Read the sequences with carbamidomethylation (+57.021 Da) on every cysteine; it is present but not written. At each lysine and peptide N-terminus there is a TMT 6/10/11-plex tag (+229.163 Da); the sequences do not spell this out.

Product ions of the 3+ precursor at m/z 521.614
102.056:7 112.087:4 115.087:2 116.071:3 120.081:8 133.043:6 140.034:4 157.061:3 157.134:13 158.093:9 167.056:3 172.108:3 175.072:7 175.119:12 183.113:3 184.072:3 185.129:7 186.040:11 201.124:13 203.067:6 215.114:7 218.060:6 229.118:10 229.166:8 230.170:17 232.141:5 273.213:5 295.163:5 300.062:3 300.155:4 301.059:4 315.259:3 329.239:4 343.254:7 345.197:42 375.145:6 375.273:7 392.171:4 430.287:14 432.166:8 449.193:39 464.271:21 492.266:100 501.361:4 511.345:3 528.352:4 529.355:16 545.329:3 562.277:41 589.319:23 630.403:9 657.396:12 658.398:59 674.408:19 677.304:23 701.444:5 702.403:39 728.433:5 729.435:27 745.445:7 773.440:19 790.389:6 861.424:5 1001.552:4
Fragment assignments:
175.119 y1
232.141 y2
392.171 y3
449.193 y4
562.277 y5
677.304 y6
790.389 y7
861.424 y8
345.197 b1
492.266 b2
589.319 b3
702.403 b4
773.440 b5
1001.552 b7
158.093 y1-NH3
215.114 y2-NH3
375.145 y3-NH3
432.166 y4-NH3
464.271 a2
674.408 a4
745.445 a5
157.134 int LA-CO
185.129 int LA
201.124 int LD-CO
218.060 int GC
229.118 int LD
300.155 int ALD
112.087 Imm-R-NH3
120.081 Imm-F
133.043 Imm-C(cam)
230.170 cleaved tag
Proposed peptide: DFPLALDIGCGR [99%]
Elemental formula: C66[13C]4H112N17[15N]O20S
Theoretical neutral mass: 1561.8126 Da
Species: Mus musculus
Order taken from the database: none

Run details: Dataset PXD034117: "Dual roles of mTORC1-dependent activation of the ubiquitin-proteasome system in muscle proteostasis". Species sampled: Mus musculus. Sample details: material: skeletal muscle. Protease: trypsin. Instrument = Q Exactive HF.